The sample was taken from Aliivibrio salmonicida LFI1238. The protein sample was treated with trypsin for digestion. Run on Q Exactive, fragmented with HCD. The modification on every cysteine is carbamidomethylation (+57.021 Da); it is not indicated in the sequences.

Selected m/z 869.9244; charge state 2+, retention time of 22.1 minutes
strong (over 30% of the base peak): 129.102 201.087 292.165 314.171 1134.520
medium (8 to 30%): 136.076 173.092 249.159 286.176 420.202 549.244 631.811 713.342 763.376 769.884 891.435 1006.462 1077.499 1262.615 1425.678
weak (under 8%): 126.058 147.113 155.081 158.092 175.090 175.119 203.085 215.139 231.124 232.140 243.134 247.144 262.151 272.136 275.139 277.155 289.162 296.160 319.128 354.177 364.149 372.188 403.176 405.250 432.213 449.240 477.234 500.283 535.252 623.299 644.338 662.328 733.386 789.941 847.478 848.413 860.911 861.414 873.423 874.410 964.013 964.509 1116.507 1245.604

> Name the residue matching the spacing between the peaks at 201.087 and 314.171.
Observed difference: 113.084. Matching residue: leucine or isoleucine (L/I). Residue mass: 113.084.

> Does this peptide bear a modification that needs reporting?
No modifications to list.

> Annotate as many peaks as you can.
136.076 Y immonium, 158.092 y1-17, 173.092 a2, 175.119 y1, 201.087 b2, 215.139 internal TL, 232.140 y2, 243.134 internal EI, 249.159 internal IY-28, 272.136 y3-17, 277.155 internal IY, 286.176 a3, 289.162 y3, 292.165 internal YK, 296.160 b3-18, 314.171 b3, 372.188 internal KGAD, 403.176 y4-17, 405.250 internal IYK, 420.202 y4, 449.240 a4, 477.234 b4, 549.244 y5, 623.299 y12-17^2, 631.811 y12^2, 644.338 b6-18, 662.328 y6, 713.342 y13^2, 733.386 b7, 763.376 y7, 769.884 y14^2, 848.413 b8, 860.911 precursor-18^2, 861.414 precursor-17^2, 873.423 y8-18, 874.410 y8-17, 891.435 y8, 1006.462 y9, 1077.499 y10, 1116.507 y11-18, 1134.520 y11, 1262.615 y12, 1425.678 y13

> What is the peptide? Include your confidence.
1) AEIYKGADQTLEMGGR	secure

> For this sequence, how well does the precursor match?
Computed m/z 869.9251, giving -0.8 ppm error.

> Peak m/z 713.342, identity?
The ion observed at m/z 713.342 is y13^2. It represents the last 13 residues (YKGADQTLEMGGR), charge 2+.